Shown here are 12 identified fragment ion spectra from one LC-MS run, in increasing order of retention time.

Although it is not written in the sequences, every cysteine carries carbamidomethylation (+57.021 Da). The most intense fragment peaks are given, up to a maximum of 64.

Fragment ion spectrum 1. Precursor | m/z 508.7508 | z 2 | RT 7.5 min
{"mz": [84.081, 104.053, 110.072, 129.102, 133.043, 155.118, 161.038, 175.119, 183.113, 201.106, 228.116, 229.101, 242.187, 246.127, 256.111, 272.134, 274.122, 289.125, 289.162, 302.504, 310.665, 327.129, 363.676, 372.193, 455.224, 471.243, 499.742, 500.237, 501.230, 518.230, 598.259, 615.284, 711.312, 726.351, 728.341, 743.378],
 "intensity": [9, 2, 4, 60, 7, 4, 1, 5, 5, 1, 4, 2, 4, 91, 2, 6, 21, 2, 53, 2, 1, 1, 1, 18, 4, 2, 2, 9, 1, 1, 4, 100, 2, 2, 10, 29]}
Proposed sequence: CIKPNDNR - 0.99
Matched intensity: 81%
Annotated peaks:
- 84.081: imm. K-NH3
- 133.043: a1
- 175.119: y1
- 242.187: IK internal
- 246.127: a2
- 256.111: b2-H2O
- 272.134: y2-NH3
- 274.122: b2
- 289.162: y2
- 327.129: PND internal
- 363.676: y6-NH3++
- 372.193: y6++
- 455.224: KPND internal
- 499.742: precursor-H2O++
- 500.237: precursor-NH3++
- 518.230: y4
- 598.259: y5-NH3
- 615.284: y5
- 711.312: b6-NH3
- 726.351: y6-NH3
- 728.341: b6
- 743.378: y6

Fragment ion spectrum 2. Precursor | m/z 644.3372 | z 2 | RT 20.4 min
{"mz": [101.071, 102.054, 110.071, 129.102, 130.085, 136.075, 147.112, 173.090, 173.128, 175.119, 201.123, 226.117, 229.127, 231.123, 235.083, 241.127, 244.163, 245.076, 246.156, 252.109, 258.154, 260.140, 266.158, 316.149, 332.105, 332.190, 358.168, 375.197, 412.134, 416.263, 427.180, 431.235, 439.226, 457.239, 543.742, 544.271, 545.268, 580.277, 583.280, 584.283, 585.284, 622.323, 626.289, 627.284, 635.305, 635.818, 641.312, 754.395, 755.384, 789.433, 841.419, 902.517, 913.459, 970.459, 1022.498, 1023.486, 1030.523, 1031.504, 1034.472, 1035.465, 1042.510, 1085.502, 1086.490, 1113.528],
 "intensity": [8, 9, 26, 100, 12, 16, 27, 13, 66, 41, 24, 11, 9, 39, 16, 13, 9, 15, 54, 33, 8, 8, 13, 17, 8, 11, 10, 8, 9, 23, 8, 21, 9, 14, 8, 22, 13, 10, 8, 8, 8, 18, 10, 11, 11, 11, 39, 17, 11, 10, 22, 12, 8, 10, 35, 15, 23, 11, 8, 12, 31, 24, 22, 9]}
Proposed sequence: TRGEVQLEEAR - 0.90
Matched intensity: 21%
Annotated peaks:
- 101.071: imm. Q
- 102.054: imm. E
- 175.119: y1
- 229.127: y2-NH3
- 241.127: b2-NH3
- 246.156: y2
- 258.154: b2
- 358.168: y3-NH3
- 375.197: y3
- 457.239: b8++
- 635.818: precursor-NH3++
- 913.459: b8
- 1030.523: y9
- 1042.510: b9

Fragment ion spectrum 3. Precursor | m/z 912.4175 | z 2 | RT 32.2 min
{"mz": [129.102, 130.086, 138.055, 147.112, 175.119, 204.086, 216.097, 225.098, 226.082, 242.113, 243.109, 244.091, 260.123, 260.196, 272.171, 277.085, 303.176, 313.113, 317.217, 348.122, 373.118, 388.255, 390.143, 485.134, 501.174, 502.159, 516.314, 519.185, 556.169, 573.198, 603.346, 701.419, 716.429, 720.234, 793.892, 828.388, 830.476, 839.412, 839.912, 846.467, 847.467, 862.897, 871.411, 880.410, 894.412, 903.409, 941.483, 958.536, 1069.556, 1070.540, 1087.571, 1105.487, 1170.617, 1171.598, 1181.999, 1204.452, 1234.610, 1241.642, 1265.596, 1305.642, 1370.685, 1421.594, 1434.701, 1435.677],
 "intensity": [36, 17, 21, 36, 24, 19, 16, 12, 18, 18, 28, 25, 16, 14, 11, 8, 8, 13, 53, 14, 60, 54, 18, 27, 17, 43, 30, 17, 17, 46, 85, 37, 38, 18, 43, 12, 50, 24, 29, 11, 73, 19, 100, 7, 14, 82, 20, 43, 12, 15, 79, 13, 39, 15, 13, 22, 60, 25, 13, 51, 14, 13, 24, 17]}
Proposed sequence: QNM(+15.99)EAM(+15.99)EQNLSQAGIK - 0.99
Matched intensity: 64%
Annotated peaks:
- 129.102: y1-H2O
- 130.086: y1-NH3
- 147.112: y1
- 216.097: SQ internal
- 225.098: b2-H2O
- 226.082: b2-NH3
- 243.109: b2
- 260.196: y2
- 277.085: M(+15.99)E internal
- 317.217: y3
- 348.122: M(+15.99)EA internal
- 373.118: b3-NH3
- 388.255: y4
- 390.143: b3
- 501.174: b4-H2O
- 502.159: b4-NH3
- 516.314: y5
- 519.185: b4
- 573.198: b5-NH3
- 603.346: y6
- 716.429: y7
- 720.234: b6-NH3
- 830.476: y8
- 880.410: precursor-CH4SO++
- 903.409: precursor-H2O++
- 958.536: y9
- 1069.556: y10-H2O
- 1070.540: y10-NH3
- 1087.571: y10
- 1170.617: y11-CH4SO
- 1204.452: b10-NH3
- 1234.610: y11
- 1241.642: y12-CH4SO
- 1305.642: y12
- 1370.685: y13-CH4SO
- 1434.701: y13

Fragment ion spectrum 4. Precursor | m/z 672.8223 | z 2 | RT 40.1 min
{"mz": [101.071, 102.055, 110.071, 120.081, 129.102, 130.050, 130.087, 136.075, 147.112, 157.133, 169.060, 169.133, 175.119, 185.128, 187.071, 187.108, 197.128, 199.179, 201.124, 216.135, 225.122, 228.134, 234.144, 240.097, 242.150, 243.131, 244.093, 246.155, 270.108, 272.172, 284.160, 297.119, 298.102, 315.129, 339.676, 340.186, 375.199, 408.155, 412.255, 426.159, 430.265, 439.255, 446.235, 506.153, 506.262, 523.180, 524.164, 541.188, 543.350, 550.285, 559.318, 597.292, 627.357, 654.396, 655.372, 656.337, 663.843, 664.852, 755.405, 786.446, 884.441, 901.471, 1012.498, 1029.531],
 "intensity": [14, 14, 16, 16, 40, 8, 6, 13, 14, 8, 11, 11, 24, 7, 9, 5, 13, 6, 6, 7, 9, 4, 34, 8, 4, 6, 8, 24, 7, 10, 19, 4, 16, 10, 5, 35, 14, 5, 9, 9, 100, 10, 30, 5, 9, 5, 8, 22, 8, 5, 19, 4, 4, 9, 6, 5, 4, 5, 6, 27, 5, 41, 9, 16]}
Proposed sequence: EGEQDINLAEAR - 0.99
Matched intensity: 40%
Annotated peaks:
- 101.071: imm. Q
- 102.055: a1
- 169.060: b2-H2O
- 175.119: y1
- 187.071: b2
- 246.155: y2
- 297.119: GEQ-H2O internal
- 298.102: b3-H2O
- 315.129: GEQ internal
- 375.199: y3
- 412.255: INLA internal
- 426.159: b4-H2O
- 446.235: y4
- 506.262: y9-H2O++
- 541.188: b5-H2O
- 559.318: y5
- 656.337: y6-NH3
- 786.446: y7
- 884.441: y8-NH3
- 901.471: y8
- 1012.498: y9-NH3
- 1029.531: y9

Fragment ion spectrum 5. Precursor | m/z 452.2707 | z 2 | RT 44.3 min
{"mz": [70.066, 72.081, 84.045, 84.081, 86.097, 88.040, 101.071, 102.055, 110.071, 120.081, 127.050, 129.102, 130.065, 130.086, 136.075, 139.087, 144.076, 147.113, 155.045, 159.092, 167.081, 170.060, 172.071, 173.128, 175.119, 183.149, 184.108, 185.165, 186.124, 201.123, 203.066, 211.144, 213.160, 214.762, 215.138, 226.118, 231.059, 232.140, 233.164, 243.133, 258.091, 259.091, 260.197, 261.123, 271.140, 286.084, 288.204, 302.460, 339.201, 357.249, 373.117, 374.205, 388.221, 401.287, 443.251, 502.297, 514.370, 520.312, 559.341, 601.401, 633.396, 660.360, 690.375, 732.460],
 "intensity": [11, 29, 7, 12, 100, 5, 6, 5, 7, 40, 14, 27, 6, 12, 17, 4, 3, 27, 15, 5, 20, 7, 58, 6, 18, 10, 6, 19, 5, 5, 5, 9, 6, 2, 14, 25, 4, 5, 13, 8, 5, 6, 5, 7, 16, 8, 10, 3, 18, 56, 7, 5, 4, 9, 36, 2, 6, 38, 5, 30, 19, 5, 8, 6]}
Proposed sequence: GNVLYPIK - 0.99
Matched intensity: 56%
Annotated peaks:
- 70.066: imm. P
- 72.081: imm. V
- 84.081: imm. K-NH3
- 86.097: imm. L/I
- 129.102: y1-H2O
- 130.086: y1-NH3
- 136.075: imm. Y
- 144.076: a2
- 147.113: y1
- 155.045: b2-NH3
- 172.071: b2
- 183.149: PI-CO internal
- 185.165: VL-CO internal
- 211.144: PI internal
- 213.160: VL internal
- 260.197: y2
- 261.123: YP internal
- 271.140: b3
- 357.249: y3
- 374.205: LYP internal
- 520.312: y4
- 633.396: y5
- 732.460: y6

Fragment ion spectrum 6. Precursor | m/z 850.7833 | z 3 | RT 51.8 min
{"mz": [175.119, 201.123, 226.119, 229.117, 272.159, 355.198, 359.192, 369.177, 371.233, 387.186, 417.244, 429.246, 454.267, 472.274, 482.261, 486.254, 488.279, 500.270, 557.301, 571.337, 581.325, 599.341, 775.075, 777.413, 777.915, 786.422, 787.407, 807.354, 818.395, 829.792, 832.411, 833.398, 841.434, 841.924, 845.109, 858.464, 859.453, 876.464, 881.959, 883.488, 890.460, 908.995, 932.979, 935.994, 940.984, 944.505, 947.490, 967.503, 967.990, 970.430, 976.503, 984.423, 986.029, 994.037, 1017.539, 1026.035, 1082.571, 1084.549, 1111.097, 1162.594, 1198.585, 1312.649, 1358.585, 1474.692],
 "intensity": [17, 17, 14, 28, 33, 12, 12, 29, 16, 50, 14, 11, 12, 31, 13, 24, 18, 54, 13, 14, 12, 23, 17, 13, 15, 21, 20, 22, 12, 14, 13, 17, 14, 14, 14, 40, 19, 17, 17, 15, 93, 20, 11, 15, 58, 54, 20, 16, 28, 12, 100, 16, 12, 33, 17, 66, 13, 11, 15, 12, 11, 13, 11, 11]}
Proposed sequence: LDTGLVATPEKLNNHAQM(+15.99)IANGVK - 0.99
Matched intensity: 71%
Annotated peaks:
- 201.123: a2
- 229.117: b2
- 272.159: TGL internal
- 355.198: PEK internal
- 359.192: a4
- 369.177: b4-H2O
- 387.186: b4
- 417.244: y4
- 472.274: a5
- 482.261: b5-H2O
- 488.279: y5
- 500.270: b5
- 581.325: b6-H2O
- 599.341: b6
- 777.413: y14++
- 777.915: y14++ isotope
- 841.924: y15++
- 845.109: precursor-NH3+++
- 858.464: y16-CH4SO++
- 876.464: y8
- 881.959: y16-NH3++
- 890.460: y16++
- 940.984: y17++
- 944.505: y18-CH4SO++
- 947.490: y9
- 967.503: y18-H2O++
- 967.990: y18-NH3++
- 976.503: y18++
- 994.037: y19-CH4SO++
- 1017.539: y19-NH3++
- 1026.035: y19++
- 1082.571: y20++
- 1084.549: y10
- 1111.097: y21++
- 1198.585: y11
- 1312.649: y12

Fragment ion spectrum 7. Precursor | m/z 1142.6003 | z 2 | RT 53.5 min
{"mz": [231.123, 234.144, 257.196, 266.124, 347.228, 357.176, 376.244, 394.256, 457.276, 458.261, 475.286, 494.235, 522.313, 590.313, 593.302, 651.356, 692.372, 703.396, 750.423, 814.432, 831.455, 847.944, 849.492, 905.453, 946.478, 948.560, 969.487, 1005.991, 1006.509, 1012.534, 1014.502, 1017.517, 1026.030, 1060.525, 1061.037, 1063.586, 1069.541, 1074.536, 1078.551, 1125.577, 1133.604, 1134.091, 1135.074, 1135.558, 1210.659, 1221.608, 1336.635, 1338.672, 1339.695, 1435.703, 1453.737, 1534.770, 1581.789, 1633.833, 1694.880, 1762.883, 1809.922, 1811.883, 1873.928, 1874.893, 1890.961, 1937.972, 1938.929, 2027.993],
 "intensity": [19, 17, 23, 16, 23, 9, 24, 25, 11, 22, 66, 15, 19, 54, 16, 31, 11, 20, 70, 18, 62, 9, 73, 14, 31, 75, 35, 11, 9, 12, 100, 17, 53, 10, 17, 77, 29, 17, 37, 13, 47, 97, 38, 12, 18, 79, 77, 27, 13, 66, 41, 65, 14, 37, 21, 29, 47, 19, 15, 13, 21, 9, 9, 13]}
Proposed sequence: KKHQEVVVDFQDQIDQLSK - 0.99
Matched intensity: 86%
Annotated peaks:
- 234.144: y2
- 257.196: b2
- 266.124: HQ internal
- 347.228: y3
- 357.176: QEV internal
- 376.244: b3-H2O
- 394.256: b3
- 457.276: y4-H2O
- 458.261: y4-NH3
- 475.286: y4
- 494.235: HQEV internal
- 522.313: b4
- 590.313: y5
- 651.356: b5
- 703.396: y6
- 750.423: b6
- 814.432: y7-NH3
- 831.455: y7
- 847.944: b14++
- 849.492: b7
- 905.453: b15++
- 946.478: y8
- 948.560: b8
- 969.487: b16++
- 1005.991: y17-NH3++
- 1014.502: y17++
- 1017.517: b17-NH3++
- 1026.030: b17++
- 1061.037: b18-NH3++
- 1063.586: b9
- 1069.541: b18++
- 1074.536: y9
- 1078.551: y18++
- 1134.091: precursor-NH3++
- 1210.659: b10
- 1221.608: y10
- 1336.635: y11
- 1435.703: y12
- 1453.737: b12
- 1534.770: y13
- 1581.789: b13
- 1633.833: y14
- 1694.880: b14
- 1762.883: y15
- 1809.922: b15
- 1873.928: y16-NH3
- 1937.972: b16
- 2027.993: y17

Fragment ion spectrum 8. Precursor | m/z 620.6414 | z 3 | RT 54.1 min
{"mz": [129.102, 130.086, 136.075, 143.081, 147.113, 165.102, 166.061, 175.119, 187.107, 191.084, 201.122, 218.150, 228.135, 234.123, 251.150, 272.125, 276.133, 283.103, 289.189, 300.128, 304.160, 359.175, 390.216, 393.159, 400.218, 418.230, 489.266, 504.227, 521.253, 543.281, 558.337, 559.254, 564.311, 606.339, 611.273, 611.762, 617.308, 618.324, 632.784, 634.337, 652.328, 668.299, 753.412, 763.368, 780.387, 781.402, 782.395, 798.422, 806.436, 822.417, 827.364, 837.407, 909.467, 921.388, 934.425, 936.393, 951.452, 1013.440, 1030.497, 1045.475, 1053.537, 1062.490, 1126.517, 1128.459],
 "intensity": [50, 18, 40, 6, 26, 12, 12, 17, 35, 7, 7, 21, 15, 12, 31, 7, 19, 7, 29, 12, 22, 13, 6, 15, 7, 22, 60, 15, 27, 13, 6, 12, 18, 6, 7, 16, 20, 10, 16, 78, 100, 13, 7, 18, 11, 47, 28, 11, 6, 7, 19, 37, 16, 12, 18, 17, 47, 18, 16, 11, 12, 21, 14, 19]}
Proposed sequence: KFNMLFQNGQYAEAAK - 0.99
Matched intensity: 64%
Annotated peaks:
- 129.102: y1-H2O
- 130.086: y1-NH3
- 136.075: imm. Y
- 143.081: AA internal
- 147.113: y1
- 201.122: y2-NH3
- 218.150: y2
- 272.125: AEA internal
- 276.133: FQ internal
- 289.189: y3
- 300.128: QNG internal
- 359.175: NML internal
- 390.216: b3
- 393.159: FNM internal
- 400.218: y4-H2O
- 418.230: y4
- 489.266: y5
- 504.227: b4-NH3
- 521.253: b4
- 606.339: a5
- 617.308: b5-NH3
- 634.337: b5
- 652.328: y6
- 753.412: a6
- 763.368: y7-NH3
- 780.387: y7
- 781.402: b6
- 837.407: y8
- 909.467: b7
- 934.425: y9-NH3
- 951.452: y9
- 1062.490: y10-NH3

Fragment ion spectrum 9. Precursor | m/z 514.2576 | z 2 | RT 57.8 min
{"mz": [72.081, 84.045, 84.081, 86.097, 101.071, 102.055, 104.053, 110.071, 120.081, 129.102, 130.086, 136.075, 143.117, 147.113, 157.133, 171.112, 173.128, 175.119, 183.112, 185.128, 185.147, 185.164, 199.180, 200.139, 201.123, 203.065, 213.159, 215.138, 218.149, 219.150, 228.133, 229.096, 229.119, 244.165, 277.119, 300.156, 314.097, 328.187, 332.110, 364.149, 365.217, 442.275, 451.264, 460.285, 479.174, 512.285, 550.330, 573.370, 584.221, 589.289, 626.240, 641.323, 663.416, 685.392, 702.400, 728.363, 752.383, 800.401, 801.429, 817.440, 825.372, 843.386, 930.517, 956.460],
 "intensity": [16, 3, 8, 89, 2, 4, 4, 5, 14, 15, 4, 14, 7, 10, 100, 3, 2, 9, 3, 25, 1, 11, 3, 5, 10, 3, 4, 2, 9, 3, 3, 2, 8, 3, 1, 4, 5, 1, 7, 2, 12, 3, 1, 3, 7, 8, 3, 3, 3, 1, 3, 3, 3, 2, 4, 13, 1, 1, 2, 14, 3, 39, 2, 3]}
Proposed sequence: ALDSEFFAK - 0.99
Matched intensity: 73%
Annotated peaks:
- 84.045: imm. E-H2O
- 84.081: imm. K-NH3
- 86.097: imm. L/I
- 102.055: imm. E
- 120.081: imm. F
- 129.102: y1-H2O
- 130.086: y1-NH3
- 147.113: y1
- 157.133: a2
- 185.128: b2
- 200.139: y2-H2O
- 201.123: y2-NH3
- 203.065: DS internal
- 218.149: y2
- 229.119: LD internal
- 277.119: EF internal
- 300.156: b3
- 314.097: DSE-H2O internal
- 332.110: DSE internal
- 364.149: SEF internal
- 365.217: y3
- 479.174: DSEF internal
- 512.285: y4
- 641.323: y5
- 728.363: y6
- 825.372: y7-H2O
- 843.386: y7
- 956.460: y8

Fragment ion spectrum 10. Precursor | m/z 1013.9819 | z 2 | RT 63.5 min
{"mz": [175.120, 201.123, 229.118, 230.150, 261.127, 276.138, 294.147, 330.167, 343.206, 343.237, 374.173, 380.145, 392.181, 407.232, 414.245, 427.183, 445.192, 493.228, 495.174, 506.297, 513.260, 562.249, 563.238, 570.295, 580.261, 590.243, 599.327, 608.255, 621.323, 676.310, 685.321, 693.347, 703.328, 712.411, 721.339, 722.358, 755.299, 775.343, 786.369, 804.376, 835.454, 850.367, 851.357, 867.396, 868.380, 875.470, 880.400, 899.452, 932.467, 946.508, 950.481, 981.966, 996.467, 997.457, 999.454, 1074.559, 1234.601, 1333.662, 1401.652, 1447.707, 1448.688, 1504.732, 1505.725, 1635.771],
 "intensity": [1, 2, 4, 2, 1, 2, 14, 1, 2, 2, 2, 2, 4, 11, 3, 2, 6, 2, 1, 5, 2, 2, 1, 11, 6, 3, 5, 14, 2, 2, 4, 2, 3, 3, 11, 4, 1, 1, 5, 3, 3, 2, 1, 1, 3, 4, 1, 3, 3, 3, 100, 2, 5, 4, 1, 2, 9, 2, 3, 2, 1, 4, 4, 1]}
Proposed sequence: EVYMGNVCQAYLGQAPAR - 0.99
Matched intensity: 18%
Annotated peaks:
- 175.120: y1
- 201.123: a2
- 229.118: b2
- 343.206: y3
- 374.173: b3-H2O
- 392.181: b3
- 414.245: y4
- 599.327: y6
- 712.411: y7
- 775.343: b7-H2O
- 875.470: y8
- 946.508: y9
- 1074.559: y10
- 1234.601: y11
- 1333.662: y12
- 1447.707: y13
- 1504.732: y14
- 1505.725: y14 isotope
- 1635.771: y15

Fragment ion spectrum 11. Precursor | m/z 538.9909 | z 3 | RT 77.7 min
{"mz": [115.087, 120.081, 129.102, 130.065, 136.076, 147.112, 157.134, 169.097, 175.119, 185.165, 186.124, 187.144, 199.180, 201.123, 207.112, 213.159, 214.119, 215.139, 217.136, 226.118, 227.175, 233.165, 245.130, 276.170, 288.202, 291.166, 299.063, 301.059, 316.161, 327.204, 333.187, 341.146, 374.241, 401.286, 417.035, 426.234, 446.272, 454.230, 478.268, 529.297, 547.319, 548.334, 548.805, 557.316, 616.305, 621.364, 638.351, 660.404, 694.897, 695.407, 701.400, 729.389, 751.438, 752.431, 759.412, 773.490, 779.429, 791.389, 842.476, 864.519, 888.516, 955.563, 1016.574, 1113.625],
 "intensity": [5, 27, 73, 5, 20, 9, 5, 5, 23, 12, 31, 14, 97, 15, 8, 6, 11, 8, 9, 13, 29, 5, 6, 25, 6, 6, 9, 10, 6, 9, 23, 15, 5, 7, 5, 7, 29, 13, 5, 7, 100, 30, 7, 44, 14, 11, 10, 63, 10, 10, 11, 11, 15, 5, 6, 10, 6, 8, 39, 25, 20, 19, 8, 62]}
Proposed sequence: LIFKPQDIITLSAR - 0.99
Matched intensity: 65%
Annotated peaks:
- 120.081: imm. F
- 175.119: y1
- 187.144: IT-CO internal
- 199.180: a2
- 201.123: LS internal
- 215.139: IT internal
- 226.118: PQ internal
- 227.175: b2
- 276.170: FK internal
- 316.161: y3-NH3
- 333.187: y3
- 341.146: PQD internal
- 374.241: b3
- 446.272: y4
- 454.230: PQDI internal
- 547.319: y5
- 548.805: y10-NH3++
- 557.316: y10++
- 621.364: y11++
- 660.404: y6
- 694.897: y12++
- 751.438: y13++
- 773.490: y7
- 842.476: b7
- 888.516: y8
- 955.563: b8
- 1016.574: y9
- 1113.625: y10

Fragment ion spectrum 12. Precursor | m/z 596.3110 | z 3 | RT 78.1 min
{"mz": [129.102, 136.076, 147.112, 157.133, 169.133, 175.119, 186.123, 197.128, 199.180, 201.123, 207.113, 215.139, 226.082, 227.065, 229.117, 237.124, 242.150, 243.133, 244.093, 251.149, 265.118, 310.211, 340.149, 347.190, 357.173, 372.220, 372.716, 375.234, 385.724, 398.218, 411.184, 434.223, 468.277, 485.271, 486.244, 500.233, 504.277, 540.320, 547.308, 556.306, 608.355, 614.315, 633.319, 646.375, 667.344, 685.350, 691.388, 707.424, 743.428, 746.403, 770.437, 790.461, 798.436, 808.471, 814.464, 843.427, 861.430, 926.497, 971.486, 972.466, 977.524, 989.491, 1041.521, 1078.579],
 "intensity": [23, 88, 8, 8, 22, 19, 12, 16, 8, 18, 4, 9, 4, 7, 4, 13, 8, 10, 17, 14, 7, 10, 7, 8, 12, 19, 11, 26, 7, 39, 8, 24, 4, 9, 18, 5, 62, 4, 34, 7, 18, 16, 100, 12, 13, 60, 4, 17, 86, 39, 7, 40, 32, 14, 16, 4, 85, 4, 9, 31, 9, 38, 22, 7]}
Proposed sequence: GKEGLEAIQDLEESLR - 0.99
Matched intensity: 52%
Annotated peaks:
- 175.119: y1
- 186.123: b2
- 201.123: SL internal
- 215.139: LE-CO internal
- 229.117: DL internal
- 242.150: IQ internal
- 243.133: LE internal
- 244.093: QD internal
- 357.173: IQD internal
- 375.234: y3
- 485.271: b5
- 486.244: y8-H2O++
- 504.277: y4
- 614.315: b6
- 633.319: y5
- 667.344: b7-H2O
- 685.350: b7
- 746.403: y6
- 770.437: a8
- 798.436: b8
- 843.427: y7-H2O
- 861.430: y7
- 926.497: b9
- 971.486: y8-H2O
- 972.466: y8-NH3
- 989.491: y8
- 1041.521: b10
Probable second peptide in the scan: IHFPLVTYAPVISAEK, charge 3, m/z 595.67; its peaks: y1 147.112, b2 251.149, y3 347.190, b3 398.218, y4 434.223, y5 547.308, b5 608.355, y6 646.375, b6 707.424, y7 743.428, b7 808.471, y8 814.464, y9 977.524, y10 1078.579

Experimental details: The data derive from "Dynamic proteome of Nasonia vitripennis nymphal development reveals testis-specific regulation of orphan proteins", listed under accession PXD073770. Organism: Nasonia vitripennis. Proteolysis was carried out with trypsin. Recorded on Q Exactive HF.